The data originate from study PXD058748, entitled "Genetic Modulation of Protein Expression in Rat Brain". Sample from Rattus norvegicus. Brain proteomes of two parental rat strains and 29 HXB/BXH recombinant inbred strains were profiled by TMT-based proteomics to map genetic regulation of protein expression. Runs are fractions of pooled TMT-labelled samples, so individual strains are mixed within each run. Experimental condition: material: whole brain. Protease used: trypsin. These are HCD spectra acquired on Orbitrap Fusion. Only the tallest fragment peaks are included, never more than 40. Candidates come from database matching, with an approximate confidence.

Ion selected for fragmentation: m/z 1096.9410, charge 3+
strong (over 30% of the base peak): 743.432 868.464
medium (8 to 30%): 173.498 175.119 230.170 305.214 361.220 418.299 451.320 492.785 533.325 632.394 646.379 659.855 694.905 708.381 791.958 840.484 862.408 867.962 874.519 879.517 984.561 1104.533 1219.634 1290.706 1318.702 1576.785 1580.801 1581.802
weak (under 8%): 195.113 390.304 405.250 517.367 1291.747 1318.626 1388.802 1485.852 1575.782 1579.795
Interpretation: [+304.2071]-RVNQSENSVPPPPPPPPPLPPPPPNPIR
Certainty: fairly confident, 90%
Alternatives: none found
Elemental formula: C145[13C]7H239N39[15N]2O40 | Calculated mass: 3287.8104 Da | Precursor error: -2.8 ppm | Share of listed intensity explained: 44% | Cleavages seen: 10 of 27 | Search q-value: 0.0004 | Neutral mass: 3287.801 Da
Peak identities: 743.432 y14++ | 1290.706 a9 | 694.905 y13++ | 646.379 y12++ | 791.958 y15++ | 984.561 y9 | 492.785 y9++ | 1318.702 b9 | 175.119 y1 | 708.381 b10++ | 659.855 b9++ | 305.214 intact tag | 840.484 y16++ | 1219.634 b8 | 1388.802 y13 | 405.250 int(PPPL) | 1291.747 y12 | 1485.852 y14